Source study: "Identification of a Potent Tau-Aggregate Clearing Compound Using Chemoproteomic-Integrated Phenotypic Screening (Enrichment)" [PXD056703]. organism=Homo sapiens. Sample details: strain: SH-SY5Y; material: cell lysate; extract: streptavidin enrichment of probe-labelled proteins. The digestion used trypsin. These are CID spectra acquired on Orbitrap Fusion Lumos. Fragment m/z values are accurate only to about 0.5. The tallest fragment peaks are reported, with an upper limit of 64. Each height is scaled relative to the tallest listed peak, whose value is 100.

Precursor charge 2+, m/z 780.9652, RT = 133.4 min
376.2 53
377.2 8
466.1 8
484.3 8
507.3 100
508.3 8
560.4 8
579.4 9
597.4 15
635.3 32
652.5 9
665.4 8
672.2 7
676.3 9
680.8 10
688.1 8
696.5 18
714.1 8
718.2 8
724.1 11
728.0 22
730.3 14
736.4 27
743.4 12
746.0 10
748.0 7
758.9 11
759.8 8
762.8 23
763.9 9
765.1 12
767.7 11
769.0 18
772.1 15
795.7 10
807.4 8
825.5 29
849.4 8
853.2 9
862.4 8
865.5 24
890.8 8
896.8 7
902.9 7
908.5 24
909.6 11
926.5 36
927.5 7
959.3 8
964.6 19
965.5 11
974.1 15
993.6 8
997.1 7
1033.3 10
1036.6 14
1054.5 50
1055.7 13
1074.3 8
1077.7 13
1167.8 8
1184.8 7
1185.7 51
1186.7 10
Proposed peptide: SLVALLVETQMK[TMT6plex]
Confidence: confident, 99%
Modified residues: a TMT 6/10/11-plex tag on K12 | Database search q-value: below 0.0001
Marked peaks: 376.2 y(1), 507.3 y(2), 635.3 y(3), 736.4 y(4), 865.5 y(5), 964.6 y(6), 1077.7 y(7), 484.3 b(5), 597.4 b(6), 696.5 b(7), 825.5 b(8), 926.5 b(9), 1054.5 b(10), 1185.7 b(11), 579.4 b(6)-H2O, 908.5 b(9)-H2O, 1036.6 b(10)-H2O, 772.1 precursor-H2O 2+, 377.2 y(1) isotope, 508.3 y(2) isotope, 909.6 b(9)-H2O isotope, 927.5 b(9) isotope, 965.5 y(6) isotope, 1055.7 b(10) isotope, 1186.7 b(11) isotope